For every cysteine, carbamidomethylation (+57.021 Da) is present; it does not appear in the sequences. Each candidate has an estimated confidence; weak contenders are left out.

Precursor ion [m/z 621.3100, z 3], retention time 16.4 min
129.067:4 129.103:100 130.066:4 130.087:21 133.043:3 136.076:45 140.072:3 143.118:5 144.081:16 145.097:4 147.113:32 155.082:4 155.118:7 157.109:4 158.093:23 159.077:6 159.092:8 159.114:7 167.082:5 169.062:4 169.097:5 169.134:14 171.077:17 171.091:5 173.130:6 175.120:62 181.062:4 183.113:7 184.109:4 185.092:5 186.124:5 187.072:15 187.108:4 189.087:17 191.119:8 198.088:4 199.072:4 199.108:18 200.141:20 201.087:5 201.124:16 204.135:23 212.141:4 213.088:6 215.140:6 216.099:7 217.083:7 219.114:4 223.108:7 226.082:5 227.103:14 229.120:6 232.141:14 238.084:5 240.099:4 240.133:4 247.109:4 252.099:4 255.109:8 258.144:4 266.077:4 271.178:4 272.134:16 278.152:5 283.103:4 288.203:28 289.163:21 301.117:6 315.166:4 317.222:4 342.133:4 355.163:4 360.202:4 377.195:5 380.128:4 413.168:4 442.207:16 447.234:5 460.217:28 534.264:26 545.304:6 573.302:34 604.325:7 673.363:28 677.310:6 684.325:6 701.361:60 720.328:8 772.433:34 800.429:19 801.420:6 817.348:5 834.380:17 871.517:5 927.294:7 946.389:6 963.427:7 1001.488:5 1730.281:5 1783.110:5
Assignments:
mz,ion
175.120,y1
232.141,y2
360.202,y3
447.234,y4
534.264,y5
720.328,y7
834.380,y8
963.427,y9
272.134,b2
460.217,b4
573.302,b5
701.361,b6
800.429,b7
157.109,y1-18
158.093,y1-17
817.348,y8-17
946.389,y9-17
255.109,b2-17
442.207,b4-18
278.152,b5-18^2
684.325,b6-17
545.304,a5
673.363,a6
772.433,a7
283.103,int ENG-18
301.117,int ENG
Interpretation: RDSTIQVVENGESSQGR [almost certain]
Elemental formula: C73H124N26O31
Monoisotopic mass: 1860.8926 Da
Share of listed intensity explained: 39%
From protein: Uromodulin (UMOD, P07911)
Residues the ladder does not order: R1-D2, S3-T4, G11-E12

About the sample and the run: Biological source: Homo sapiens. Sample details: material: urinary exosomes. Fragmentation was done with HCD.